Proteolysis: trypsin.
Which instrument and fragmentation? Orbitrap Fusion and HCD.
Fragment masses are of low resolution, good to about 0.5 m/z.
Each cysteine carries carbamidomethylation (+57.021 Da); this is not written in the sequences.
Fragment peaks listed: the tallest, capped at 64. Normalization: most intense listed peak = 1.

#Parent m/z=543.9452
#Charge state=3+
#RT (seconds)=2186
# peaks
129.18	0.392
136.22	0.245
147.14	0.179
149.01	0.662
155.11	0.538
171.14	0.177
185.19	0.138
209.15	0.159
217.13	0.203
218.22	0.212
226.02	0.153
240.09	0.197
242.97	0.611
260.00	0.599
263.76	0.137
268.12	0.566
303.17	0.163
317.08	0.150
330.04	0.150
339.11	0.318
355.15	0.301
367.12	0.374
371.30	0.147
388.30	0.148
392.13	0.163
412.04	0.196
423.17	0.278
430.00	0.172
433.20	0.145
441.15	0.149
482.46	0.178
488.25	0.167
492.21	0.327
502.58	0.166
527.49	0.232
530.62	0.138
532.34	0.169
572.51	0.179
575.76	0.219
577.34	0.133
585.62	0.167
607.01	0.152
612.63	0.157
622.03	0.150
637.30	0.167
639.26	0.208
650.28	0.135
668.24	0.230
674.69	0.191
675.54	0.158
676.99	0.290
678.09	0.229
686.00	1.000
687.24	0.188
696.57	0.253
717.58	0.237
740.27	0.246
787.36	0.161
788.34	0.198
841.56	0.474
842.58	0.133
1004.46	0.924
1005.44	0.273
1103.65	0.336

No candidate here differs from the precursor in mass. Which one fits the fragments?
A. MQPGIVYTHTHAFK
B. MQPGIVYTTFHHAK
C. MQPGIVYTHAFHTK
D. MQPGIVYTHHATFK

Option B, MQPGIVYTTFHHAK. How many b and y ions does each candidate match? 10 for A, 14 for B, 11 for C and 10 for D.

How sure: very strong, 99%
Ion assignments:
* 129.18 = y1-H2O
* 136.22 = Y immonium
* 147.14 = y1
* 218.22 = y2
* 242.97 = b2-NH3
* 260.00 = b2
* 339.11 = b3-H2O
* 355.15 = y3
* 492.21 = y4
* 502.58 = y8(2+)
* 637.30 = y11(2+)
* 639.26 = y5
* 686.00 = y12(2+)
* 740.27 = y6
* 841.56 = y7
* 842.58 = y7 13C
* 1004.46 = y8
* 1005.44 = y8 13C
* 1103.65 = y9